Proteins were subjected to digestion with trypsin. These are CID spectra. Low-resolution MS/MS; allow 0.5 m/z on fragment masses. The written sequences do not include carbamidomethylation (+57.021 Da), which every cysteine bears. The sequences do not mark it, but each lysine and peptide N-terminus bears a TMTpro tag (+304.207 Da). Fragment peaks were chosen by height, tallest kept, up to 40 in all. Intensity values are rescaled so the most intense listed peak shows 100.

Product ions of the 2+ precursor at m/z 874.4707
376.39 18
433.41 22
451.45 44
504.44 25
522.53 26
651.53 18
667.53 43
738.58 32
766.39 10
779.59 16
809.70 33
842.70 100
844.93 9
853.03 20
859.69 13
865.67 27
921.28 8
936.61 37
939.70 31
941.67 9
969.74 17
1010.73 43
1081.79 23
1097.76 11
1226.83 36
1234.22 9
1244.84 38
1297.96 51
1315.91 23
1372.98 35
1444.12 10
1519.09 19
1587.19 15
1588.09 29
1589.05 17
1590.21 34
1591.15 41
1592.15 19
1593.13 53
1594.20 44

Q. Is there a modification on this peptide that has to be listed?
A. No, nothing to report.

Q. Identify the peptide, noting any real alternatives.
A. AGAYAACQEAK (near certain)

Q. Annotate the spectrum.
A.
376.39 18 b1
433.41 22 b2
451.45 44 y1
504.44 25 b3
522.53 26 y2
651.53 18 y3
667.53 43 b4
738.58 32 b5
766.39 10 n/a
779.59 16 y4
809.70 33 b6
842.70 100 n/a
844.93 9 n/a
853.03 20 n/a
859.69 13 n/a
865.67 27 parent-H2O(2+)
921.28 8 n/a
936.61 37 n/a
939.70 31 y5
941.67 9 a7
969.74 17 b7
1010.73 43 y6
1081.79 23 y7
1097.76 11 b8
1226.83 36 b9
1234.22 9 n/a
1244.84 38 y8
1297.96 51 b10
1315.91 23 y9
1372.98 35 y10
1444.12 10 n/a
1519.09 19 n/a
1587.19 15 n/a
1588.09 29 n/a
1589.05 17 n/a
1590.21 34 n/a
1591.15 41 n/a
1592.15 19 n/a
1593.13 53 n/a
1594.20 44 n/a

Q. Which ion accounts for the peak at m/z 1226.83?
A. What appears at m/z 1226.83 is b9, namely the first 9 residues (AGAYAACQE), charge 1+.

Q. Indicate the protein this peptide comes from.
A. E3 ubiquitin-protein ligase UBR1 (UBR1, Q8IWV7), residues 273 to 283.

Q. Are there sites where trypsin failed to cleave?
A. Missed sites: 0.

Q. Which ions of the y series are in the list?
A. y1, y2, y3, y4, y5, y6, y7, y8, y9 and y10.